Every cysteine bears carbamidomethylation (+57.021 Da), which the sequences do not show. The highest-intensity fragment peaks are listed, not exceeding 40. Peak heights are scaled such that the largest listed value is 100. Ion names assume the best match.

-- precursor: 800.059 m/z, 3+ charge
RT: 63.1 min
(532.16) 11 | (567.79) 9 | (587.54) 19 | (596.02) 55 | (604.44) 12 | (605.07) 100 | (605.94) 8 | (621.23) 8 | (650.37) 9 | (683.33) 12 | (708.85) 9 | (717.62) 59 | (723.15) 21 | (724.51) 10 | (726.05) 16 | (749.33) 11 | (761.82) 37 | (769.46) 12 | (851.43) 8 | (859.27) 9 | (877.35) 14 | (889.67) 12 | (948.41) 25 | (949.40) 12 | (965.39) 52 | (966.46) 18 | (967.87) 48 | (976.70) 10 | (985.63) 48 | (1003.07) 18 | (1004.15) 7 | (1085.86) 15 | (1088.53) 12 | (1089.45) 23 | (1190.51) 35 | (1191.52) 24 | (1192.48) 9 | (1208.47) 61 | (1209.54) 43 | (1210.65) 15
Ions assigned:
621.23: y6+
749.33: y7+
877.35: y8+
948.41: y9+
1208.47: y11+
605.07: y11++
717.62: y13++
1085.86: y20++
683.33: b6+
851.43: b8+
965.39: b9+
532.16: b10++
1190.51: b11+
596.02: b11++
889.67: b16++
967.87: b17++
1003.07: b18++
1088.53: b20++
726.05: b13++ or b20+++
761.82: b14++ or y21+++
949.40: y9+ isotope
966.46: b9+ isotope
1191.52: b11+ isotope
1209.54: y11+ isotope
Best candidate: DLSNPRPANPQPYAQQRAGNFG [99%]
Elemental formula: C103H156N34O33
Calculated monoisotopic mass: 2397.1574 Da
Matched intensity: 75%
Backbone bonds with an ion: 13 of 21
Protein match: Protein gar2 (gar2, P41891)
Protein positions: 337-358

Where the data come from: The sample was obtained from Schizosaccharomyces pombe OY26. Experimental condition: strain: oy26; material: whole cell lysate; extract: in-gel digest with AspN. For digestion, Asp-N was used. The measurements used LTQ Orbitrap Elite as the mass spectrometer and CID for fragmentation. MS2 resolution: low (0.5 m/z tolerance).